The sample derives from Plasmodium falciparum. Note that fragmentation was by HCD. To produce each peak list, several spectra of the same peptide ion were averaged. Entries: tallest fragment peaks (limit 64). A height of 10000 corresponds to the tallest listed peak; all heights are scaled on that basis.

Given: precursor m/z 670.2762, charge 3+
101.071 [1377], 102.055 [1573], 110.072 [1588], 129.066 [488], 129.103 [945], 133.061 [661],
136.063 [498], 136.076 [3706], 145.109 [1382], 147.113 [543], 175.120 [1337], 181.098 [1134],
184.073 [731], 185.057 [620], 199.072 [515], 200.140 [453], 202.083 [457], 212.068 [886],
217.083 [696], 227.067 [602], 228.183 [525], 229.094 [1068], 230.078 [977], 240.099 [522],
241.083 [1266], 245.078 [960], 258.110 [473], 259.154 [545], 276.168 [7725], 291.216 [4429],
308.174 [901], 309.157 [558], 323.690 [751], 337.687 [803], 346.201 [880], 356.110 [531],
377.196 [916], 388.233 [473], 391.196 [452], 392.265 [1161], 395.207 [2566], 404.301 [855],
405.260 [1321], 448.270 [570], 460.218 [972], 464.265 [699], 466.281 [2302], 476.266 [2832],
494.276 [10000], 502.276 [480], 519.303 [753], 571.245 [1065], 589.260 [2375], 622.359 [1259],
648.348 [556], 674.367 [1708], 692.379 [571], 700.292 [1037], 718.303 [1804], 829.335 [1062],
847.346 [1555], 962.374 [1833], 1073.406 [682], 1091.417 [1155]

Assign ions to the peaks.
| m/z | ion |
|---|---|
| 175.120 | y(1) |
| 276.168 | y(2) |
| 391.196 | y(3) |
| 308.174 | b(1) |
| 395.207 | b(2) |
| 494.276 | b(3) |
| 692.379 | b(5) |
| 460.218 | y(4)-H3PO4 |
| 589.260 | y(5)-H3PO4 |
| 718.303 | y(6)-H3PO4 |
| 847.346 | y(7)-H3PO4 |
| 962.374 | y(8)-H3PO4 |
| 1091.417 | y(9)-H3PO4 |
| 377.196 | b(2)-H2O |
| 476.266 | b(3)-H2O |
| 674.367 | b(5)-H2O |
| 466.281 | a(3) |
| 199.072 | DT-H2O internal |
| 217.083 | DT internal |
| 227.067 | ED-H2O internal |
| 240.099 | QE-H2O internal |
| 245.078 | ED internal |
| 258.110 | QE internal |
| 571.245 | PTQED internal |
| 700.292 | PTQEDE internal |
| 101.071 | imm(Q) |
| 102.055 | imm(E) |
| 136.076 | imm(Y) |
| 145.109 | whole tag |

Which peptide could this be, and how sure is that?
  [+144.1021]-YSVPTQEDEEES[+79.9663]DTR, very high, 99%

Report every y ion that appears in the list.
y1, y2 and y3.